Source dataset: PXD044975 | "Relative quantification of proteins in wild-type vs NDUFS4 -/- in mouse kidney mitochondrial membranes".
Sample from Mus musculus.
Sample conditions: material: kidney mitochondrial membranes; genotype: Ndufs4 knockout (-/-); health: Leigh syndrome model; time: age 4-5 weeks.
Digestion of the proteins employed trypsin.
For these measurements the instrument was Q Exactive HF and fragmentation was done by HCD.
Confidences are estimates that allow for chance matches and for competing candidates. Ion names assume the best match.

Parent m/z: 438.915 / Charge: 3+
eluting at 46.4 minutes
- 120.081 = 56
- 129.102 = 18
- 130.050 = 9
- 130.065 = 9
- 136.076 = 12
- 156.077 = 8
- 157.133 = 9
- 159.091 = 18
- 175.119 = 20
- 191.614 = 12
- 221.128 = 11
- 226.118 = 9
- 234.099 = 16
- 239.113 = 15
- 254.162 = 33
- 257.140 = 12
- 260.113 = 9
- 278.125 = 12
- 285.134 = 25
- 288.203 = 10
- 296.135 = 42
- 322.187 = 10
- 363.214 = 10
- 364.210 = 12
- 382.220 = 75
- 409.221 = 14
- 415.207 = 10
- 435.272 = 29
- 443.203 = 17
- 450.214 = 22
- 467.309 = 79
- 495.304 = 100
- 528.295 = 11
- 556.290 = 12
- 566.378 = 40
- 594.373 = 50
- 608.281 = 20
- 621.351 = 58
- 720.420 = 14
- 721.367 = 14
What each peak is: F immonium at 120.081; W immonium at 159.091; y1 at 175.119; internal SHA-H2O at 278.125; internal SHA at 296.135; y2 at 322.187; internal LSHA at 409.221; y3 at 435.272; y4 at 621.351; y5 at 720.420
Candidates:
* VLSHASVWLFR | almost certain
Monoisotopic mass: 1313.7244 Da
Species: Mus musculus
Precursor neutral mass: 1313.723 Da
Specificity: one end was not made by the enzyme
Residues the ladder does not order: V1-S6